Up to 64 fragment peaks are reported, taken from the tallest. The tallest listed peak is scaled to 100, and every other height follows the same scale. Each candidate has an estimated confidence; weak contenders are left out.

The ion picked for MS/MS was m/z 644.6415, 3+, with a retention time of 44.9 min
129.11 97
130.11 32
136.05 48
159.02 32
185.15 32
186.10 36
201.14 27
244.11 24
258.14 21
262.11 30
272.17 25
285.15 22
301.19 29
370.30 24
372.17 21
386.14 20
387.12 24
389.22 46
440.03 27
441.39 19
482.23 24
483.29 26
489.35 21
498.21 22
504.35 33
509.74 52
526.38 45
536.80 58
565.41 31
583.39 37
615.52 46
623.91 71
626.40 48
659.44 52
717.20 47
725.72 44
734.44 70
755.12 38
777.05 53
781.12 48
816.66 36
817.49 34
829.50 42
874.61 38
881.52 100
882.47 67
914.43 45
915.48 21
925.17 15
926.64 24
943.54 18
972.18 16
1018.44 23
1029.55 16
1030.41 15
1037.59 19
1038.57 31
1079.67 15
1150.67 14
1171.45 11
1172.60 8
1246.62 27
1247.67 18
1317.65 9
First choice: ANDADKAPMHFMVDTLR
How sure: 0.99
Chemical formula: C82H130N24O26S2; Cleavages seen: 10 of 16; Source protein: Serine hydrolase-like protein (Serhl, Q9EPB5); Protein positions: 250-266; Order not fixed by the main ion series: A1-N2, D5-K6, P8-M9, M12-V13, T15-R17
Fragment annotation:
- 389.22: y3+
- 504.35: y4+
- 734.44: y6+
- 881.52: y7+
- 441.39: y7++
- 1018.44: y8+
- 509.74: y8++
- 1246.62: y10+
- 623.91: y10++
- 1317.65: y11+
- 659.44: y11++
- 440.03: y11+++
- 781.12: y13++
- 816.66: y14++
- 186.10: b2+
- 301.19: b3+
- 372.17: b4+
- 914.43: b9+
- 526.38: b10++
- 882.47: y7+ isotope
- 915.48: b9+ isotope
- 1247.67: y10+ isotope

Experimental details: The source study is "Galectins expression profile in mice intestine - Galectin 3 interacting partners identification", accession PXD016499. The sample originates from Mus musculus. The sample: strain: C57BL/6; material: jejunum enterocytes. Cleavage enzyme: trypsin. Fragmentation = HCD. Fragment tolerance: 0.5 m/z.